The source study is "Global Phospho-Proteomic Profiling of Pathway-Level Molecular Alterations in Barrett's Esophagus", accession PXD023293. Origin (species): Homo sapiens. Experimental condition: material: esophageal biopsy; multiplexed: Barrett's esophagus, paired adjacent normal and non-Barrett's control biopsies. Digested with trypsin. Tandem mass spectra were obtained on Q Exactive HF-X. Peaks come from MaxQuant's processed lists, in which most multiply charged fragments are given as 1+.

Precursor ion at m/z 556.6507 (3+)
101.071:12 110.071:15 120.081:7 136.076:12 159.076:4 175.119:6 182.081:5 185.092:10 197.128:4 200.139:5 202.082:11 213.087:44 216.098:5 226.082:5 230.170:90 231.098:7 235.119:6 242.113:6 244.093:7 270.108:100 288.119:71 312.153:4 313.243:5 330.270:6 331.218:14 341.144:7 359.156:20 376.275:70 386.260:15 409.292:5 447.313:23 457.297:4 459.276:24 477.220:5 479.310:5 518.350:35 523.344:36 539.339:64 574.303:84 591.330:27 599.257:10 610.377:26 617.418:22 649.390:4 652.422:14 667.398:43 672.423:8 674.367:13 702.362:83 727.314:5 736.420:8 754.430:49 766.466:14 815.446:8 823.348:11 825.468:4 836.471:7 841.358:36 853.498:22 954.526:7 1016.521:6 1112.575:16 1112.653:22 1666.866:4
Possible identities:
1. (+229.16)-SQELQSGVAYK(+229.16) (confidence 0.90)
Mods: a TMT 6/10/11-plex tag on the N-terminus and a TMT 6/10/11-plex tag on K11
Theoretical neutral mass: 1666.9296 Da
Precursor mass error: +0.4 ppm
Intensity explained: 32%
Bond coverage: 6 of 10
Organism: Homo sapiens
Observed mass: 1666.930 Da
Residues the ladder does not order: S1-E3, L4-Q5, G7-V8
Fragment matches:
cleaved tag: 230.170
b3: 574.303
y1: 376.275
y2: 539.339
y3: 610.377
y6: 853.498
b9-NH3: 1112.575
y5: 766.466
imm(Q): 101.071
imm(Y): 136.076
b5: 815.446
y6-NH3: 836.471